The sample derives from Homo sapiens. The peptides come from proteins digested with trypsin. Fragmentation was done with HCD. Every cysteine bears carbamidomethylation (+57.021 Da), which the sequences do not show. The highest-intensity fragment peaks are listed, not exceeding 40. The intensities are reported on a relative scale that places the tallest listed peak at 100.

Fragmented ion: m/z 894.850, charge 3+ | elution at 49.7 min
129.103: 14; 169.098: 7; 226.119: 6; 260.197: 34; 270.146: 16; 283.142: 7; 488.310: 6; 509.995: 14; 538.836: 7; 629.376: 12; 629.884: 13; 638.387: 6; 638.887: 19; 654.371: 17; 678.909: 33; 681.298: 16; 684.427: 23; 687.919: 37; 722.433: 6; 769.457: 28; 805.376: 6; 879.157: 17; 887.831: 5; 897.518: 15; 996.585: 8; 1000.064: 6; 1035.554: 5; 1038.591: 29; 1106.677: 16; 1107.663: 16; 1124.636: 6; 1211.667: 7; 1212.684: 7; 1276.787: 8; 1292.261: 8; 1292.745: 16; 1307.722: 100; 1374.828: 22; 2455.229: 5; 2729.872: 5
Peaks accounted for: 260.20 = y2 +LK; 488.31 = y4 +LD; 684.43 = y6 +PV; 1038.59 = y9 +PEQ; 1307.72 = y12 +PAT; 654.37 = y12++; 1292.26 = y25++; 270.15 = b3 +[Acetyl]-GVA; 638.89 = b13++; 1000.06 = b20++; 129.10 = y1-H2O
Matches:
* [Acetyl]-GVAGALRPLVQATVPATPEQPVLDLK (strong, 90%)
Elemental formula: C121H204N32O36
Bond coverage: 8 of 25